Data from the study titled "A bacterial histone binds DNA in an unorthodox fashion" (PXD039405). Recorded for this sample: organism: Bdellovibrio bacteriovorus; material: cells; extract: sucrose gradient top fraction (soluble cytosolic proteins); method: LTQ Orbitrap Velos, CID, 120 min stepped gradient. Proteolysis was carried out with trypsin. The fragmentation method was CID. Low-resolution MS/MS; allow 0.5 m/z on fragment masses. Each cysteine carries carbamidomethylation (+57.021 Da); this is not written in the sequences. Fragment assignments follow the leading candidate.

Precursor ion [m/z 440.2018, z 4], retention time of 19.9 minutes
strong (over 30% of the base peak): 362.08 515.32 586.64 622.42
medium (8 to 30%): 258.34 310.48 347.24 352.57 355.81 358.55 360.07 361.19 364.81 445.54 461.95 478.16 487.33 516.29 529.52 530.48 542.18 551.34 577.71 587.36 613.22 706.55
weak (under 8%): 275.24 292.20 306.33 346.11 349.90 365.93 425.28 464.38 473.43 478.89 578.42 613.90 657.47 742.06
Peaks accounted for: y3+ +AEK (347.24) | y5+ +PA (515.32) | y6+ +A (586.64) | y7+ +A (657.47) | y9++ +HQ (461.95) | y12+++ +HHH (445.54) | y14+++ +HD (529.52) | b4+ (425.28) | b8++ (487.33) | b9++ +Q (551.34) | b11++ +AA (622.42) | b13++ +PA (706.55) | b14++ +A (742.06) | b3-H2O+ (292.20) | y2-H2O+ or y5++ (258.34) | y5+ M+1 (516.29)
Top hit: GDHDHHHHQAAPAAEK
Match probability: 0.99
PTMs: none
Formula: C73H104N28O24
Bond coverage: 9 of 15
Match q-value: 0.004
Taxon: Bdellovibrio bacteriovorus
Measured neutral mass: 1756.778 Da